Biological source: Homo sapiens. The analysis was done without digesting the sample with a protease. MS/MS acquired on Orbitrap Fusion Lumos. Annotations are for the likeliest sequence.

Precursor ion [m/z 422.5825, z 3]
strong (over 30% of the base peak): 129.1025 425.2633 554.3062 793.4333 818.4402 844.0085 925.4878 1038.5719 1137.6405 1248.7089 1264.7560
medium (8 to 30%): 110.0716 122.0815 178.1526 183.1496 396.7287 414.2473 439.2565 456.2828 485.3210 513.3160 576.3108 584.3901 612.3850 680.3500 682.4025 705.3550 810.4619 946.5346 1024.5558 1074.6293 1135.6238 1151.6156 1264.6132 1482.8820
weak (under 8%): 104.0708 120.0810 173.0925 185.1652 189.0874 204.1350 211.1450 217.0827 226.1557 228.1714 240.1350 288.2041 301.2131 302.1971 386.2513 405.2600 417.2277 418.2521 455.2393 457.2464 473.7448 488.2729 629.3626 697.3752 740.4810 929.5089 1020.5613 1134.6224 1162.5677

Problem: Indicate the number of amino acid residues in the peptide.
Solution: Residues: 10.

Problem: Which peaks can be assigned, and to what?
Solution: 288.2041 y2, 425.2633 y3, 554.3062 y4, 682.4025 y5, 810.4619 y6, 925.4878 y7, 1038.5719 y8, 1137.6405 y9, 228.1714 b2, 456.2828 b4, 793.4333 y6-NH3, 396.7287 y6-H2O(2+), 1020.5613 y8-H2O, 211.1450 b2-NH3, 439.2565 b4-NH3, 110.0716 Imm-H

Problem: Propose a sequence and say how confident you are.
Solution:
- KVLDQKEHRL | confident

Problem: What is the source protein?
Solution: Heterogeneous nuclear ribonucleoprotein A/B (HNRNPAB, Q99729), residues 125 to 134.

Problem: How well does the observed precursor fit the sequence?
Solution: The theoretical m/z is 422.5823, which gives an error of +0.4 ppm.

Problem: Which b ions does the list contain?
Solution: b2 and b4.

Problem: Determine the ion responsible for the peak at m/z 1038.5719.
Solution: The peak at m/z 1038.5719 is assigned to y8, which represents the last 8 residues (LDQKEHRL), charge 1+.